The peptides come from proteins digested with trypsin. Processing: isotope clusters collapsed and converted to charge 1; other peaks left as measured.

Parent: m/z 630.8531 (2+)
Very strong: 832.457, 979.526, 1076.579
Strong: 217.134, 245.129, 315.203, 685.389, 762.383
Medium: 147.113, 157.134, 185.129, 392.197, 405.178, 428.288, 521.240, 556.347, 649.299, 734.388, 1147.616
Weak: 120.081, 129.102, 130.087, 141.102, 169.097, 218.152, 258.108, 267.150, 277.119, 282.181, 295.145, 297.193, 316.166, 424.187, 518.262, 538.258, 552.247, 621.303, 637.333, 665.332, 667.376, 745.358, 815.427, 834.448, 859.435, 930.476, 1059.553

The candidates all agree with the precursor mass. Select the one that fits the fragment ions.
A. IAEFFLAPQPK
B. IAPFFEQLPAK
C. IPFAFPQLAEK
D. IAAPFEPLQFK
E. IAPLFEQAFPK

(B)

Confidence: very strong
Ions assigned: y1+ = 147.113; y2+ = 218.152; y3+ = 315.203; y4+ = 428.288; y5+ = 556.347; y6+ = 685.389; y7+ = 832.457; y8+ = 979.526; y9+ = 1076.579; y10+ = 1147.616; b2+ = 185.129; b3+ = 282.181; y1-H2O+ = 129.102; y1-NH3+ = 130.087; y3-H2O+ = 297.193; y6-H2O+ = 667.376; y7-NH3+ = 815.427; y9-NH3+ = 1059.553; a2+ = 157.134; internal AP-CO = 141.102; internal AP = 169.097; internal PF-CO = 217.134; internal PF = 245.129; internal EQ = 258.108; internal FF-CO = 267.150; internal FE = 277.119; internal FF = 295.145; internal APF = 316.166; internal PFF = 392.197; internal FEQ = 405.178; internal FFE = 424.187; internal FEQL = 518.262; internal PFFE = 521.240; internal FFEQ = 552.247; internal PFFEQ = 649.299; internal PFFEQL = 762.383; imm(F) = 120.081